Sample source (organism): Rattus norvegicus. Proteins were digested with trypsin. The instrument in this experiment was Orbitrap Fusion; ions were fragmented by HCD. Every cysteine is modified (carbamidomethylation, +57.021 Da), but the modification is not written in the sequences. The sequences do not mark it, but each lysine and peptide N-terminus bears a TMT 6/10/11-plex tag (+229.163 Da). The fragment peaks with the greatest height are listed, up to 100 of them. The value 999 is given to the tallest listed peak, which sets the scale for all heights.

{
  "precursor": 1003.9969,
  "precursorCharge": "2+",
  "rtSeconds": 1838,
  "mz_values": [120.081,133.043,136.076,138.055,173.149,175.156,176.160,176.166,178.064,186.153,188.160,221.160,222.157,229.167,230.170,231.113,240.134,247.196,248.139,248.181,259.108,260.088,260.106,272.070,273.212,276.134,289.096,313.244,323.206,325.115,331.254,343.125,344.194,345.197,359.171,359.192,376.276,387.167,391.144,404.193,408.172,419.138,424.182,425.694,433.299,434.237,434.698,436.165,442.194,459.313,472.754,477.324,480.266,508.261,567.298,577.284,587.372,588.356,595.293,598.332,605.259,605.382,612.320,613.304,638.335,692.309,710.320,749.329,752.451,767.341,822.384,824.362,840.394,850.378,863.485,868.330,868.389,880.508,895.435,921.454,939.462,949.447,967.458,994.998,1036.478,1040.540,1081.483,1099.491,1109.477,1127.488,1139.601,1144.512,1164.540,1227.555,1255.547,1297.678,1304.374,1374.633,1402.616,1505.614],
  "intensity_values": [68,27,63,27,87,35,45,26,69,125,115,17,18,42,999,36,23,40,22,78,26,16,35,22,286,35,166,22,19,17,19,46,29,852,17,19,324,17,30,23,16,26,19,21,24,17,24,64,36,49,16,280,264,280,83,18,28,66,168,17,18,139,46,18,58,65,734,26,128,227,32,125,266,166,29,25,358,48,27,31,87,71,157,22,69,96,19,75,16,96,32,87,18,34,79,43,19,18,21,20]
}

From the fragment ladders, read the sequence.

The precursor has m/z 1003.9969 and charge 2+, which gives a neutral mass of 2005.979 Da.

y series, read from the C-terminus, starting from water plus a proton (19.018):
y1 376.276: +357.258 = K(+229.16)
y2 477.324: +101.048 = T
y3 605.382: +128.058 = Q
y4 752.451: +147.069 = F
y5 880.508: +128.057 = Q
y6 1040.540: +160.032 = C(+57.02)
y7 1139.601: +99.061 = V
y9 1297.678: +158.077 = a gap, perhaps A + S, or G + T
Gap from the last y ion to MH+: 709.31 = unidentified residues

The b series is read from the N-terminus and starts from a proton (1.007):
b1 345.197: +344.190 = D with the terminal +229.16
b2 508.261: +163.064 = Y
b3 595.293: +87.032 = S
b4 710.320: +115.027 = D
b5 767.341: +57.021 = G
b6 868.389: +101.048 = T
b7 967.458: +99.069 = V
b8 1127.488: +160.030 = C(+57.02)
b9 1255.547: +128.059 = Q
b10 1402.616: +147.069 = F
From the last b ion up to MH+ less water: 586.36 = unidentified residues

matched_peptide = DYSDGTVCQFQTK; calculated_mass = 2005.982 Da.

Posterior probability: 99%
Interpreted peaks: 230.170 is cleaved tag, 345.197 is b1, 710.320 is b4, 868.389 is b6, 376.276 is y1, 477.324 is y2, 508.261 is b2, 840.394 is a6, 480.266 is a2, 767.341 is b5, 595.293 is b3, 289.096 is internal CQ, 850.378 is b6-18, 967.458 is b7, 605.382 is y3, 752.451 is y4, 1040.540 is y6, 1127.488 is b8, 939.462 is a7, 567.298 is a3, 1255.547 is b9, 1099.491 is a8, 949.447 is b7-18, 120.081 is imm. F, 588.356 is y3-17, 692.309 is b4-18, 436.165 is internal CQF, 136.076 is imm. Y, 459.313 is y2-18, 880.508 is y5, 612.320 is y8-17^2+, 1297.678 is y9, 260.106 is internal VC, 276.134 is internal QF, 1227.555 is a9, 1139.601 is y7, 863.485 is y5-17, 587.372 is y3-18, 133.043 is imm. C(cam), 749.329 is b5-18, 404.193 is internal QFQ, 248.139 is internal QF-28, 994.998 is prec-18^2+, 1402.616 is b10, 577.284 is b3-18, 1109.477 is b8-18, 260.088 is internal SDG